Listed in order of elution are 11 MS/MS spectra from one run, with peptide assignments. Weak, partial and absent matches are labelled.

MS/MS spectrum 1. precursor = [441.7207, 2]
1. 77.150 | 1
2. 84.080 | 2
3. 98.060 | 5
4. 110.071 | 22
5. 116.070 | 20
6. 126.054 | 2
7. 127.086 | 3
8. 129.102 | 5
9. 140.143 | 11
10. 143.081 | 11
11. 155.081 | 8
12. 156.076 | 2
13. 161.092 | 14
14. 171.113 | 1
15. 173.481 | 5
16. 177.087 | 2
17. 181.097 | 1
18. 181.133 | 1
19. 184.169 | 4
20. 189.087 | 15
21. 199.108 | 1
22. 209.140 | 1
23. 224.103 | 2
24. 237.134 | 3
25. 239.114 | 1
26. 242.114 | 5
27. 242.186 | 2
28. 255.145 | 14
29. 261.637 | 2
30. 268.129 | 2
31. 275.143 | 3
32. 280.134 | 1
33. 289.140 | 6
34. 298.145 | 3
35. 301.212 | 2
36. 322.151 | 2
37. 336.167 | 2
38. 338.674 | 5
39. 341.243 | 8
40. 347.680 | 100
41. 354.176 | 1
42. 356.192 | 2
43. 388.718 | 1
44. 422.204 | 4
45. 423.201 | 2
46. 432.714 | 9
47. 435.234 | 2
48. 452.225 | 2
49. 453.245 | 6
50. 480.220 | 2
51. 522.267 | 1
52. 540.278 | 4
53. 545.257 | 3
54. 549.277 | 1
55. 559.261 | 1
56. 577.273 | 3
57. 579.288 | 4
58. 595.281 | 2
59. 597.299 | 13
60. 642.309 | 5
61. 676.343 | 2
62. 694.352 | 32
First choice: STPGSPTHV
Posterior probability: 0.98
Alternatives: none close
PTMs: none
Molecular formula: C37H59N11O14
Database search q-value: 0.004
Taxon: Homo sapiens
Assignments: y7²⁺ 347.680, y7 694.352, imm. H 110.071, b2 189.087, a2 161.092, y2 255.145, y6 597.299, parent-H2O²⁺ 432.714, internal-PG 155.081, y4 453.245, internal-PGS 242.114, y7-H2O²⁺ 338.674, y5 540.278, y6-H2O 579.288, internal-PGSPTH 577.273, y2-H2O 237.134, internal-PG-CO 127.086, y3 356.192, y4-H2O 435.234, internal-PGS-H2O 224.103, y7-H2O 676.343, y5-H2O²⁺ 261.637, internal-PTH 336.167, internal-SPTH 423.201, b3-H2O 268.129, internal-TH 239.114, internal-TP-CO 171.113, internal-TP-H2O 181.097, internal-TP 199.108, y5-H2O 522.267

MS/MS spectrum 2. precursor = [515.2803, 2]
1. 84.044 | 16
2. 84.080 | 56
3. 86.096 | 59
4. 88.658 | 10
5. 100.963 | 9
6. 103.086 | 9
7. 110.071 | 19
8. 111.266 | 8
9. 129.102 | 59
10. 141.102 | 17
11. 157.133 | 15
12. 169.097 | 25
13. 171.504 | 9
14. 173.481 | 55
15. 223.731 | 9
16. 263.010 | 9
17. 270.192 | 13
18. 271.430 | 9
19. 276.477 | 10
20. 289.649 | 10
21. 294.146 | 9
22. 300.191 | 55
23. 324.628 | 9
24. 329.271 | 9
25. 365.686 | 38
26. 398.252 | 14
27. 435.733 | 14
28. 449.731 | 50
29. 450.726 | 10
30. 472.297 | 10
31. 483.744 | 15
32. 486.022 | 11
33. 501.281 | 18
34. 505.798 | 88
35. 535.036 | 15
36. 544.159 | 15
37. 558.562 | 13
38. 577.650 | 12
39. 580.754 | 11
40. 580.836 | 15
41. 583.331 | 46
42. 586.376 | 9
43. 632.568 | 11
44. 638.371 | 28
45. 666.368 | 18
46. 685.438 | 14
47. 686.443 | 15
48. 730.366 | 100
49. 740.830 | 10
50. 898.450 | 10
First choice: RLQGQM(+15.99)PAL
Posterior probability: 0.85
Alternatives: none close
PTMs: oxidation on M6
Molecular formula: C43H76N14O13S
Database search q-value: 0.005
Taxon: Homo sapiens
Assignments: b6 730.366, imm. L/I 86.096, y3 300.191, b8²⁺ 449.731, b5 583.331, b6²⁺ 365.686, b6-CH4SO 666.368, imm. Q-NH3 84.044, b3 398.252, b2 270.192, b8 898.450

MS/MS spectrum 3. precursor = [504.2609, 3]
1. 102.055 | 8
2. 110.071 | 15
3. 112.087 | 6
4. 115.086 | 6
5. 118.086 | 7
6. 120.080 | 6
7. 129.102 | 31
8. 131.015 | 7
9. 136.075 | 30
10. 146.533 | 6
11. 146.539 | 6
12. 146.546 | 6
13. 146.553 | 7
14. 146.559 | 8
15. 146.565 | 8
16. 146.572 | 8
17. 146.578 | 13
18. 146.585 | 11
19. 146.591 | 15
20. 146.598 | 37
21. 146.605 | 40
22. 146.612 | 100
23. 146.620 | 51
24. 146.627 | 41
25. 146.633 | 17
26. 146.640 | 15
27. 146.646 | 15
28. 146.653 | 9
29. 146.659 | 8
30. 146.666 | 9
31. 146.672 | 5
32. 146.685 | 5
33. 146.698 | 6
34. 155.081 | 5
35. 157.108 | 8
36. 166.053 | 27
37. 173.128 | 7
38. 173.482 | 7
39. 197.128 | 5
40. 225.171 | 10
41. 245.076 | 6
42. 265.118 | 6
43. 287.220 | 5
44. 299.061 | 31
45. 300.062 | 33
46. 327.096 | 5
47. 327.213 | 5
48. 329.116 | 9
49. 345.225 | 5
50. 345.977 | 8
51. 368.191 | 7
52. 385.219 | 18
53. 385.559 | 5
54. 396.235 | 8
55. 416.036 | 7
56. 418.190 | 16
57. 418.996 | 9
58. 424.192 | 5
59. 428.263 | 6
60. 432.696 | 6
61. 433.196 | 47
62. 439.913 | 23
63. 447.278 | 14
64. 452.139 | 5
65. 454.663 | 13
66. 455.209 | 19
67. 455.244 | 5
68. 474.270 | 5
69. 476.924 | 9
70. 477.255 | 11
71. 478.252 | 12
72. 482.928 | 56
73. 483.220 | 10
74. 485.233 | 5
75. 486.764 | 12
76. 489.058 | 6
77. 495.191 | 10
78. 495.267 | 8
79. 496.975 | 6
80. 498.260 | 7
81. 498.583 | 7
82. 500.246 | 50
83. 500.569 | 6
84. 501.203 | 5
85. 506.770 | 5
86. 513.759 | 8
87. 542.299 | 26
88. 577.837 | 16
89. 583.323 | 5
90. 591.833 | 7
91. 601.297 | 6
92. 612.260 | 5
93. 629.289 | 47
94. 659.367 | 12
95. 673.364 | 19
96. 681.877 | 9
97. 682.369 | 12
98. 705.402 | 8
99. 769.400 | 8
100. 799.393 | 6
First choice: RLDDEIGRKVYM(+15.99)
Posterior probability: 0.99
Alternatives: none close
PTMs: oxidation on M12
Molecular formula: C64H107N19O21S
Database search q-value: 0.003
Taxon: Homo sapiens
Assignments: parent-CH4SO³⁺ 482.928, b4 500.246, b5 629.289, imm. Y 136.075, y1 166.053, b9²⁺ 542.299, b11²⁺ 673.364, b3 385.219, b8²⁺ 478.252, b4-NH3 483.220, y2 329.116, imm. E 102.055, y6-CH4SO 705.402, y6 769.400, b3-NH3 368.191, b10²⁺ 591.833, parent-H2O³⁺ 498.260, parent-NH3³⁺ 498.583, a5 601.297, y2-CH4SO 265.118, imm. R-NH3 112.087, b7 799.393, b5-NH3 612.260, internal-IGR 327.213, b10-NH3²⁺ 583.323

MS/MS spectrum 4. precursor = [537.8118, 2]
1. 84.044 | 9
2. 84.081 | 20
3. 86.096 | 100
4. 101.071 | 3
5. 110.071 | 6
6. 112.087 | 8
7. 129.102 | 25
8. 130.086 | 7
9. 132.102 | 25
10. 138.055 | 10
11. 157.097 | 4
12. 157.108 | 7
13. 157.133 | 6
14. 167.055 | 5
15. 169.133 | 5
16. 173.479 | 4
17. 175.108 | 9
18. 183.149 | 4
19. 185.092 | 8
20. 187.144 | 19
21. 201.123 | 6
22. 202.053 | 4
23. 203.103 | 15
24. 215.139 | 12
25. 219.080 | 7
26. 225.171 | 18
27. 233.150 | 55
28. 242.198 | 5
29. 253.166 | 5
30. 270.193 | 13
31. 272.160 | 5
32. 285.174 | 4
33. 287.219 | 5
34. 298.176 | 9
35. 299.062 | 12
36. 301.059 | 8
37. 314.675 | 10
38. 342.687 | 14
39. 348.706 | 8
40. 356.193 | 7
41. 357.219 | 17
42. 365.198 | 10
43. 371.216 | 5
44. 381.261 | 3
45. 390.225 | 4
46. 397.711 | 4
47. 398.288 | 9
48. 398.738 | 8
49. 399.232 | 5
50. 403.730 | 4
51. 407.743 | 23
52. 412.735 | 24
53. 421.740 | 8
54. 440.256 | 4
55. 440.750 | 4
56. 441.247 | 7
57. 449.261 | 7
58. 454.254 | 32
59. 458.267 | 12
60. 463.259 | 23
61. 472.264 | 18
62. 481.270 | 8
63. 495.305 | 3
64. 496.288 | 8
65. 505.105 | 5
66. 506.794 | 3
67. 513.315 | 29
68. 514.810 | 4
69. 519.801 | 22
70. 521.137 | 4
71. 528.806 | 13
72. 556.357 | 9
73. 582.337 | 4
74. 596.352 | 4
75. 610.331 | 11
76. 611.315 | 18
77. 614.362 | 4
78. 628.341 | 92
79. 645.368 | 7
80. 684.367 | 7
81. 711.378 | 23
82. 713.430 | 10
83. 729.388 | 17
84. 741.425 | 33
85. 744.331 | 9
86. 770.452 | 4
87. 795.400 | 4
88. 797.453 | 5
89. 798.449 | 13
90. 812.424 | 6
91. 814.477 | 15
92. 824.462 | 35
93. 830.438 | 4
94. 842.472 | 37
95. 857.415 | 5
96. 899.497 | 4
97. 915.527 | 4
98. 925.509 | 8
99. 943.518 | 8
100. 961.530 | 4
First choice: RIKDDLTTI
Posterior probability: 0.95
Alternatives: none close
PTMs: none
Molecular formula: C46H83N13O16
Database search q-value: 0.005
Taxon: Homo sapiens
Assignments: imm. L/I 86.096, b5 628.341, y2 233.150, b7 842.472, b7-H2O 824.462, b6 741.425, b4 513.315, y1 132.102, b7-H2O²⁺ 412.735, b8-H2O²⁺ 463.259, imm. K-NH3 84.081, b8²⁺ 472.264, b5-NH3 611.315, internal-TT 203.103, a7 814.477, parent-H2O²⁺ 528.806, b2 270.193, y2-H2O 215.139, b5-H2O 610.331, b5²⁺ 314.675, a6 713.430, b3 398.288, internal-TT-CO 175.108, internal-TT-H2O 185.092, imm. R-NH3 112.087, b4-NH3 496.288, b8 943.518, b8-H2O 925.509, b7²⁺ 421.740, a2 242.198, b2-NH3 253.166, b6²⁺ 371.216, a8 915.527, b3-NH3 381.261, b4-H2O 495.305

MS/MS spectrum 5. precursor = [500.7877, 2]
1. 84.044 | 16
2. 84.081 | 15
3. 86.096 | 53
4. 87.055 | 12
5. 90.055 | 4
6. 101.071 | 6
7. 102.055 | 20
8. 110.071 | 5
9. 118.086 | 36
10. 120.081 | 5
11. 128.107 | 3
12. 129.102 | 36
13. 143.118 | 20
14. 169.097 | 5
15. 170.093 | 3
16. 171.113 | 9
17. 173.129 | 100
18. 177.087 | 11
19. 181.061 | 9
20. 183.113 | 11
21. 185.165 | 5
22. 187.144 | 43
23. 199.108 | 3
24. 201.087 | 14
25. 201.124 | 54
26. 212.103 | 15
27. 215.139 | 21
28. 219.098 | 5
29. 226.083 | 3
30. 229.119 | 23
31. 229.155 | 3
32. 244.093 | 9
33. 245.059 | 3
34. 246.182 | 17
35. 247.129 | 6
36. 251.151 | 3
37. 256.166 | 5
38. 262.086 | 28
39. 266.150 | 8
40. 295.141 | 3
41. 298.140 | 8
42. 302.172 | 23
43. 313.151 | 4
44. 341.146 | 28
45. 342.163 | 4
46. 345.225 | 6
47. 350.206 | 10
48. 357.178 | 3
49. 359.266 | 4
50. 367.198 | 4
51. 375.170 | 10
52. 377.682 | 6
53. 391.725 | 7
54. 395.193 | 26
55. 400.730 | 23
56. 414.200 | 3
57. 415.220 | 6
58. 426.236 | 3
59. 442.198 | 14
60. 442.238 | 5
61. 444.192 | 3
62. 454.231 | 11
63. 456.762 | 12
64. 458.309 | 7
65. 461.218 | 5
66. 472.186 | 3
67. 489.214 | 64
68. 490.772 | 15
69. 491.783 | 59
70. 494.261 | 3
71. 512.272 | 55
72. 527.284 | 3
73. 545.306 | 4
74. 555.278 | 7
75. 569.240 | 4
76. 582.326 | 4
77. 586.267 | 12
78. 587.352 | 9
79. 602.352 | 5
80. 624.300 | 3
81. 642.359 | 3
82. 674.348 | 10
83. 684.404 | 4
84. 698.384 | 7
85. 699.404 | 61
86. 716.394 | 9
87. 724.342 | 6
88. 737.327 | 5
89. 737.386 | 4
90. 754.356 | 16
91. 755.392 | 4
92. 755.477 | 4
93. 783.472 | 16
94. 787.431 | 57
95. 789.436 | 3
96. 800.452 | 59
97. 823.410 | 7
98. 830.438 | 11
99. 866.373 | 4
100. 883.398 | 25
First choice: SLTPNEIKV
Posterior probability: 0.95
Alternatives: none close
PTMs: none
Molecular formula: C44H77N11O15
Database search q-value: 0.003
Taxon: Homo sapiens
Assignments: a2 173.129, y6 699.404, y7 800.452, parent-H2O²⁺ 491.783, b2 201.124, imm. L/I 86.096, y1 118.086, internal-PNE 341.146, b3 302.172, y7²⁺ 400.730, imm. E 102.055, y2 246.182, imm. E-H2O 84.044, imm. K-NH3 84.081, imm. N 87.055, internal-PNEI 454.231, b2-H2O 183.113, y6²⁺ 350.206, y7-H2O²⁺ 391.725, y5 602.352, b7-H2O 737.386, y3 359.266, internal-TPN 313.151, b7 755.392, internal-PNEIK 582.326, b6-H2O 624.300, y2-NH3 229.155, internal-TPN-H2O 295.141, internal-NEI 357.178, internal-LTPN 426.236
Further peaks fit a co-eluting peptide: NM(+15.99)LNPPAEV [z=2] - y2 247.129, b2 262.086, b3 375.170, y4 415.220, b4 489.214, y5 512.272, b5 586.267, b7 754.356, b8 883.398

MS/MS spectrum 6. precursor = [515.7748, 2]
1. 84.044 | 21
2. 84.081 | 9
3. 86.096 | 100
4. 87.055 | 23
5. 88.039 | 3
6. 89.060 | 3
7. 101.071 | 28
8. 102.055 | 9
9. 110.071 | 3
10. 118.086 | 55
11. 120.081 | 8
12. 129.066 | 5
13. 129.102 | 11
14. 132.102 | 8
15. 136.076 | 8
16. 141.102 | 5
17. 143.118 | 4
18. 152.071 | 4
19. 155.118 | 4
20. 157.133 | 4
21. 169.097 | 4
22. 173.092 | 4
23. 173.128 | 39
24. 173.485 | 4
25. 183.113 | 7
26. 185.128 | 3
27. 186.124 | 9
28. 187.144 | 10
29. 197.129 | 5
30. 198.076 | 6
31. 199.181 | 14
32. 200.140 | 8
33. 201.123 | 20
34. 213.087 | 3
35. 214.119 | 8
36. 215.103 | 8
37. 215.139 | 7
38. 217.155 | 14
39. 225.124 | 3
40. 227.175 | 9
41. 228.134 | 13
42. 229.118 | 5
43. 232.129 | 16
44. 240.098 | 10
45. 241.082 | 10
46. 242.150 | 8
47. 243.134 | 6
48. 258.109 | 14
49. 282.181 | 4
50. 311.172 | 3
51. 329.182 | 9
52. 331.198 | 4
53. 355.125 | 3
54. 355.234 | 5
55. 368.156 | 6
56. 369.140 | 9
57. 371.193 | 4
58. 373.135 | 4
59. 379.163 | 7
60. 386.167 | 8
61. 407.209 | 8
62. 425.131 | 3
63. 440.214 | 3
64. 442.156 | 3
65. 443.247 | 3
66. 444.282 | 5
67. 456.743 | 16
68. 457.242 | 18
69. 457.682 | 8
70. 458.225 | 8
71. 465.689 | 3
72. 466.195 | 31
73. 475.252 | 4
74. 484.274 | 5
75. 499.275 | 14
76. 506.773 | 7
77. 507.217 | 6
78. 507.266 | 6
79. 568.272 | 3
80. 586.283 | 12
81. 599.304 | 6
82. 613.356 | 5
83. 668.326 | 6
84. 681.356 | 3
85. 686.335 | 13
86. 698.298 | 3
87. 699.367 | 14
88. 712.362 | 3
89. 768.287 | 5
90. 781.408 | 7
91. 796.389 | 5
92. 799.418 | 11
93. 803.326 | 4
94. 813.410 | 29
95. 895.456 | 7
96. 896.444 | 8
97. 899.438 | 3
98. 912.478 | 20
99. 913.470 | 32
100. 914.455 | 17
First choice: LLQEDSLNV
Posterior probability: 0.98
Alternatives: none close
PTMs: none
Molecular formula: C44H75N11O17
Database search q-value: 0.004
Taxon: Homo sapiens
Assignments: imm. L/I 86.096, y1 118.086, b8 913.470, imm. Q 101.071, imm. N 87.055, imm. E-H2O 84.044, y2 232.129, a2 199.181, b6 686.335, b7 799.418, imm. E 102.055, b2 227.175, b8-NH3 896.444, y2-NH3 215.103, y2-H2O 214.119, b8-H2O 895.456, parent-H2O²⁺ 506.773, b7-H2O 781.408, parent-NH3²⁺ 507.266, b5 599.304, b6-H2O 668.326, b3 355.234, b4 484.274, internal-QED 373.135, internal-LQE 371.193, imm. D 88.039, internal-QED-H2O 355.125
Further peaks fit a co-eluting peptide: SLQEQLNVV [z=2] - b2 201.123, y2 217.155, b3 329.182, y3 331.198, y4 444.282, b4 458.225, b5 586.283, b6 699.367, b7 813.410, b8 912.478

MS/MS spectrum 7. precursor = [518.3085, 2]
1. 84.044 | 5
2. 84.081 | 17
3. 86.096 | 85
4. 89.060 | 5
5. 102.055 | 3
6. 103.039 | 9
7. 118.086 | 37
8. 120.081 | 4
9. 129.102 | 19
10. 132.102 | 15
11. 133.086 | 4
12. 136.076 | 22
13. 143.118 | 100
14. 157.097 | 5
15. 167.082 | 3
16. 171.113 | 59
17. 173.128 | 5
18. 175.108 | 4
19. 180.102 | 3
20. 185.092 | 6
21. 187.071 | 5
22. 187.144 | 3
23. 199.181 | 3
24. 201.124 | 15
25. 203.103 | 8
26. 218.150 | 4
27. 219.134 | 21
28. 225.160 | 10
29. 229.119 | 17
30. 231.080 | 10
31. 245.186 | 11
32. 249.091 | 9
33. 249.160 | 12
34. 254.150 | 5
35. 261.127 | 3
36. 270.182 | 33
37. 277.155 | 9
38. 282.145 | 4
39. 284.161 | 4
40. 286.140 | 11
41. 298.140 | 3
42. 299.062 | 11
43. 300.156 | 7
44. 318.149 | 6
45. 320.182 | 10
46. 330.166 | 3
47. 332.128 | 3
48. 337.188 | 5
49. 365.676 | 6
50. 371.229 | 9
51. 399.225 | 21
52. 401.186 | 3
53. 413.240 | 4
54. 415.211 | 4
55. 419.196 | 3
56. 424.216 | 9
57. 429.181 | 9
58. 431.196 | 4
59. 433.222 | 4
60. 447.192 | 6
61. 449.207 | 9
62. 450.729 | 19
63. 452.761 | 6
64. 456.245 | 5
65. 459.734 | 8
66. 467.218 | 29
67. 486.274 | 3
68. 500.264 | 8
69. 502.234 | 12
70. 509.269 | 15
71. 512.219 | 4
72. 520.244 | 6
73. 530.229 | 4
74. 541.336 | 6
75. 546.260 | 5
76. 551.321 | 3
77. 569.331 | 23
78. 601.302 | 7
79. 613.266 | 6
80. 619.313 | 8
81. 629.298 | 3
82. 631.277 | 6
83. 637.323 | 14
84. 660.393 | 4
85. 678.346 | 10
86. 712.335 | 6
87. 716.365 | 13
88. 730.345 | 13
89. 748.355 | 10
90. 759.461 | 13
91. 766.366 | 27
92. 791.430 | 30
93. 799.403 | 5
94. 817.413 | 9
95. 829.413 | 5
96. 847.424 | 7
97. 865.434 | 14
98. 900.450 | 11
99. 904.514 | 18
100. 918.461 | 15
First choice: TVKFDSLLL
Posterior probability: 0.30
Alternatives: SLEGYKLIL (confidence 0.05)
More than one peptide fits the precursor and some of the fragments.
Assignments, taking the likeliest candidate: imm. L/I 86.096, b7 791.430, b8 904.514, imm. K-NH3 84.081, y1 132.102, b2 201.124, y2 245.186, b6 678.346, b8²⁺ 452.761, a2 173.128, imm. F 120.081
Further peaks fit a co-eluting peptide: GIVEGLM(+15.99)TTV [z=2] - y1 118.086, b2 171.113, y2 219.134, b3 270.182, y3 320.182, b4 399.225, b5 456.245, y4 467.218, b6 569.331, y6 637.323, b7 716.365, y7 766.366, b8 817.413, y8 865.434, b9 918.461

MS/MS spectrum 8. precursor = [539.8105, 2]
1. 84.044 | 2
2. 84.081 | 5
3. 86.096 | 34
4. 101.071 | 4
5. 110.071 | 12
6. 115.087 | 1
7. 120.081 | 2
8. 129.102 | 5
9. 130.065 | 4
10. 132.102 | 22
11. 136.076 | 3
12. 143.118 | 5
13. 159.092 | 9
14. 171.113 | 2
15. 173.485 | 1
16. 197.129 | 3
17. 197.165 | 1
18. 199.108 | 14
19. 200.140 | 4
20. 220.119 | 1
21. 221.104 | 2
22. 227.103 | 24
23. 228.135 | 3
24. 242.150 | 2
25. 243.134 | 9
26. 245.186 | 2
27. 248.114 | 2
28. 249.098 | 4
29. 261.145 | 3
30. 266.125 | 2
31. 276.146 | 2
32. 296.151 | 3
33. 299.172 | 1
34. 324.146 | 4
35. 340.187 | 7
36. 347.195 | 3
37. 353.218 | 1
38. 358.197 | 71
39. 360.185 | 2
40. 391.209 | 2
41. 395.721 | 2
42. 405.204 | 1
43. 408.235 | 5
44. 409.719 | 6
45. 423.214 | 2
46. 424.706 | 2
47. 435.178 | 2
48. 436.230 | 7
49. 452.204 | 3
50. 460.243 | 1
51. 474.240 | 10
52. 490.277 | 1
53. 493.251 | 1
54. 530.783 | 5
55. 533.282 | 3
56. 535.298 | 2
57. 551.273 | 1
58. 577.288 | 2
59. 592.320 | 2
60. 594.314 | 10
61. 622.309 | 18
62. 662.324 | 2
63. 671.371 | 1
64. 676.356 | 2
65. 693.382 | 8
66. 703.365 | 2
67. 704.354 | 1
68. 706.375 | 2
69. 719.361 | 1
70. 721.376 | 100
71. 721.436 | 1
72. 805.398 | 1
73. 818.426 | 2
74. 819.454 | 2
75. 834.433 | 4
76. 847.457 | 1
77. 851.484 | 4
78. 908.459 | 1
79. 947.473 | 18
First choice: unidentified
Part of the spectrum fits: GLQHWVPEL [z=2] - y1 132.102, b2 171.113, y2 261.145, b3 299.172, y3 358.197, b4 436.230, b5 622.309, b6 721.376, b7 818.426, y7 908.459, b8 947.473

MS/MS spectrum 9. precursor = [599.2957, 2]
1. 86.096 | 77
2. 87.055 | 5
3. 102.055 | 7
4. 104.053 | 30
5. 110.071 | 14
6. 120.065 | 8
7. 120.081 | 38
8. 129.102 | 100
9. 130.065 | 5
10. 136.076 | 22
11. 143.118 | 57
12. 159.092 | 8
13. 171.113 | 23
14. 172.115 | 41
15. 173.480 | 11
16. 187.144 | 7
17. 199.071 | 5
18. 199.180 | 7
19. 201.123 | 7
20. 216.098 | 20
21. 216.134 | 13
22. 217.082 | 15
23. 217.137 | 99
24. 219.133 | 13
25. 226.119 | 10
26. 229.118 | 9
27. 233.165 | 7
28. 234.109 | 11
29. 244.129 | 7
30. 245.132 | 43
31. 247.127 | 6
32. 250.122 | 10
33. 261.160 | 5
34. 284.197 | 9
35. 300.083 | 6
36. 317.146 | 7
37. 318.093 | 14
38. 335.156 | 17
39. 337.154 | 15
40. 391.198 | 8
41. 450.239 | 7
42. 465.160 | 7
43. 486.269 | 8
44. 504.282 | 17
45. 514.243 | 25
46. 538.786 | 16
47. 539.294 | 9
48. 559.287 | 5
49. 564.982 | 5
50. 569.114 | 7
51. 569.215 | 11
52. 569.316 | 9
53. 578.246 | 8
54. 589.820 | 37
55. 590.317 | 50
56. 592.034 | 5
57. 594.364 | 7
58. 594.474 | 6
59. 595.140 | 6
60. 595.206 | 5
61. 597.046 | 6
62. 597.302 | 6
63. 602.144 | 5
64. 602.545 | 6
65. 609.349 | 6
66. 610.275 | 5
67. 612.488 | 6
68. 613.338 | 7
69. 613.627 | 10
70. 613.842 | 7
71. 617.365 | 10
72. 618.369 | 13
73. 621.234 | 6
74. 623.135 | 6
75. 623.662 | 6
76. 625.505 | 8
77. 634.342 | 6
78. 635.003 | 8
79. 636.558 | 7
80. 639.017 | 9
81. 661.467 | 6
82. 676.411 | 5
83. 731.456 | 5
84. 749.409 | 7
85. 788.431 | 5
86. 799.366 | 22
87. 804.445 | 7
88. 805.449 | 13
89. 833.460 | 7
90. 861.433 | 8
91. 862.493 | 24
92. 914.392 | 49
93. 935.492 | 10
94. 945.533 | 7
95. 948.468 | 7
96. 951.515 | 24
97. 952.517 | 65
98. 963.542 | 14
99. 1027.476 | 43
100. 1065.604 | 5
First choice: GIIDSDFLSKC
Posterior probability: 0.99
Alternatives: none close
PTMs: none
Molecular formula: C52H84N12O18S
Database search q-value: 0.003
Taxon: Homo sapiens
Assignments: imm. L/I 86.096, a2 143.118, y8 914.392, y9 1027.476, imm. F 120.081, y9²⁺ 514.243, b2 171.113, y7 799.366, b10²⁺ 538.786, y3 337.154, internal-DSD 318.093, y2 250.122, b3 284.197, b8 861.433, internal-DSDF 465.160, b9 948.468, y4 450.239, internal-DSD-H2O 300.083, y5 597.302

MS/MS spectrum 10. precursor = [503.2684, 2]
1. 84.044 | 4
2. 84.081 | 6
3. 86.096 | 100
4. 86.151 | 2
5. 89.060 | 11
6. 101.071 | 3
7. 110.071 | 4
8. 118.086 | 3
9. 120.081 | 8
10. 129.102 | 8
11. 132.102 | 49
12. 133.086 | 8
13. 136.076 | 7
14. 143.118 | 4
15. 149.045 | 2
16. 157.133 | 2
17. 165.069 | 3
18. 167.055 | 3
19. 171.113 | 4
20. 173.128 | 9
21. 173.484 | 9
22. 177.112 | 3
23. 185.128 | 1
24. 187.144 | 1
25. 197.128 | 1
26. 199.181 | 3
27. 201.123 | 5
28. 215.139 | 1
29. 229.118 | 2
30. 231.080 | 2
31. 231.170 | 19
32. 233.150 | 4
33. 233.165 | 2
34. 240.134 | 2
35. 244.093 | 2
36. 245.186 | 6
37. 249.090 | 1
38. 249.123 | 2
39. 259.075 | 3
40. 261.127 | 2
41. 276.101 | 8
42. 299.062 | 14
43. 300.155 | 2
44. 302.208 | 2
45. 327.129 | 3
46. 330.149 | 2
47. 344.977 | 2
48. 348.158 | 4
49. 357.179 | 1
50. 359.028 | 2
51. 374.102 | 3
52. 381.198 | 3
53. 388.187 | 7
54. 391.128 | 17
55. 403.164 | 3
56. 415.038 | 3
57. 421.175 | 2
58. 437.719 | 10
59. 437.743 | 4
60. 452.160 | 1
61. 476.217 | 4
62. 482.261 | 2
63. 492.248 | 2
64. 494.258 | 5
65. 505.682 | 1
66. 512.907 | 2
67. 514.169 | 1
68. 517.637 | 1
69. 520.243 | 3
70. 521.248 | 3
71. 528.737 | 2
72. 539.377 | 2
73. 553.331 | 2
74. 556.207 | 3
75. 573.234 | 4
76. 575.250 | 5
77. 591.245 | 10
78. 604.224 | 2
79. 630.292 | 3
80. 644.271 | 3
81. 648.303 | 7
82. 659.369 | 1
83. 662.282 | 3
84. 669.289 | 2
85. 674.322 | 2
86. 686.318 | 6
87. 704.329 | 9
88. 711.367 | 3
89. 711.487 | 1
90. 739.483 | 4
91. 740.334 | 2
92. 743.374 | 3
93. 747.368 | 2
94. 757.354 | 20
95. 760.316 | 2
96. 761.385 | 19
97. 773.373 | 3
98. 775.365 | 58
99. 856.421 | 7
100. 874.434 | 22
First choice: SIM(+15.99)QDLAVL
Posterior probability: 0.98
Alternatives: none close
PTMs: oxidation on M3
Molecular formula: C43H76N10O15S
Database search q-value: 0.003
Taxon: Homo sapiens
Assignments: imm. L/I 86.096, b7 775.365, y1 132.102, b8 874.434, b7-H2O 757.354, y2 231.170, internal-M(+15.99)QD 391.128, b5 591.245, a2 173.128, b6 704.329, internal-M(+15.99)Q 276.101, b8-H2O 856.421, b6-H2O 686.318, b2 201.123, parent-H2O²⁺ 494.258, b5-H2O 573.234, internal-AV-CO 143.118, b3 348.158, imm. Q-NH3 84.044, b4 476.217, internal-AV 171.113, b7-CH4SO 711.367, imm. Q 101.071, internal-QD 244.093, a7 747.368, b3-H2O 330.149, internal-IM(+15.99) 261.127, internal-DL 229.118, internal-LA-CO 157.133, y3 302.208, internal-DLA 300.155, internal-QDL 357.179, internal-LA 185.128

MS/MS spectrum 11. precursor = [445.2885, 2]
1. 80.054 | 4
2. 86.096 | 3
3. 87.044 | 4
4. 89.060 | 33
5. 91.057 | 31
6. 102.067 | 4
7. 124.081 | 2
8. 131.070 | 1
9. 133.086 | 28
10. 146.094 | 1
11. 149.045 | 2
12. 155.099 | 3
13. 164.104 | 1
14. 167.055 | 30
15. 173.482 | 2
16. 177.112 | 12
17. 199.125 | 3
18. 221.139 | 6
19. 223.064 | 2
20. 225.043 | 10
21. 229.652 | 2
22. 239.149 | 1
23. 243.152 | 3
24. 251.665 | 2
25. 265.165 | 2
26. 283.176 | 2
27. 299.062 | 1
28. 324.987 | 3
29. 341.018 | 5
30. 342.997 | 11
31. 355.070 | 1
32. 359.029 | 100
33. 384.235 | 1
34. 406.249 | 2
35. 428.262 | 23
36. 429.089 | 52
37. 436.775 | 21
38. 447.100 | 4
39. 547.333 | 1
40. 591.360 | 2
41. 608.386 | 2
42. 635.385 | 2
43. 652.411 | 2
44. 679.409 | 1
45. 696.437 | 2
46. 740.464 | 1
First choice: not identified

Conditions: Organism(s): Homo sapiens. Experimental condition: run type: fraction series; strain: SK-N-MC expressing HLA-A*02:01; material: cells; health: Ewing sarcoma; treatment: interferon gamma; dose: 100 IU/mL; time: 24 h; extract: HLA class I peptides (bb7.2 immunoprecipitation); fraction: 8. Proteolytic digestion was not part of the sample preparation. Fragment spectra were generated by HCD and measured on Orbitrap Fusion.